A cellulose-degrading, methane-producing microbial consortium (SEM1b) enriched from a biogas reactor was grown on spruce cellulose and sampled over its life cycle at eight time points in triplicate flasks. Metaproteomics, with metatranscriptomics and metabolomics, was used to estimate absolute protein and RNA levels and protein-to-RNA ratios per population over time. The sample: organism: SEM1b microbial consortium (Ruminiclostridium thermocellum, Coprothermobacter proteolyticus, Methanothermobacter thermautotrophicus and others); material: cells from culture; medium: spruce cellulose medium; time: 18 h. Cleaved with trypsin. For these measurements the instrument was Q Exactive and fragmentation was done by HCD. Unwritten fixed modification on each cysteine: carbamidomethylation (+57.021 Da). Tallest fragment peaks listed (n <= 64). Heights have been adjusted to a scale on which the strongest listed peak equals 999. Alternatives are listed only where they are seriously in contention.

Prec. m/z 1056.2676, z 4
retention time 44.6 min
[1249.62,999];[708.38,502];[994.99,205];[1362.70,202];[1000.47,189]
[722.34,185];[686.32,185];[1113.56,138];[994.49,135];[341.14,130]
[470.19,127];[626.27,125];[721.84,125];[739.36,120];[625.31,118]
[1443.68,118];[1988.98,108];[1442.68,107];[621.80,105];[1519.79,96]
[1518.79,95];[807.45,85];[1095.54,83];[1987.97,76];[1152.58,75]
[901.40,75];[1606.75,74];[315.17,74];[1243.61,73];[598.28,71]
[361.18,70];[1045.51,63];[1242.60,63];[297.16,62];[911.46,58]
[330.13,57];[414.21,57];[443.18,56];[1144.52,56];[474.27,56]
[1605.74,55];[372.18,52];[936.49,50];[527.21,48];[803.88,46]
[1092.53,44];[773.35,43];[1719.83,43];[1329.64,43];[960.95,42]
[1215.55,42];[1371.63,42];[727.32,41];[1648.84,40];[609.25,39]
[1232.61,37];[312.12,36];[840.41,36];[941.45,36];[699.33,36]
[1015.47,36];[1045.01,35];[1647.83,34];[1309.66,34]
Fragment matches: 361.18 -> y3, 474.27 -> y4, 708.38 -> y6, 807.45 -> y7, 936.49 -> y8, 1249.62 -> y11, 625.31 -> y11++, 1362.70 -> y12, 1518.79 -> y14, 1647.83 -> y15, 1987.97 -> y18, 994.49 -> y18++, 1045.01 -> y19++, 1095.54 -> y20++, 414.21 -> b3, 901.40 -> b7, 1000.47 -> b8, 1113.56 -> b9, 1242.60 -> b10, 621.80 -> b10++, 1371.63 -> b11, 686.32 -> b11++, 1442.68 -> b12, 721.84 -> b12++, 1605.74 -> b13, 1243.61 -> y23-H2O++, 297.16 -> INS-H2O internal, 312.12 -> EEA-H2O internal, 315.17 -> INS internal, 330.13 -> EEA internal, 341.14 -> PNE internal, 372.18 -> IEE internal, 443.18 -> PSEE internal, 470.19 -> PNEE internal, 527.21 -> PNEEG internal, 626.27 -> PNEEGV internal, 722.34 -> b12++ iso1, 994.99 -> y18++ iso1, 1045.51 -> y19++ iso1, 1443.68 -> b12 iso1, 1519.79 -> y14 iso1, 1606.75 -> b13 iso1, 1648.84 -> y15 iso1, 1988.98 -> y18 iso1
Ranked matches:
1) NLWDKDEVIEEAYINSITTPNEEGVIPSEEVPHLEGR, 99%
Mods: none
Backbone bonds with an ion: 20 of 36
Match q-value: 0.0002
Protein match: F420-nonreducing hydrogenase (DNK57_05505, A0A842YL44)
Residues: 100-136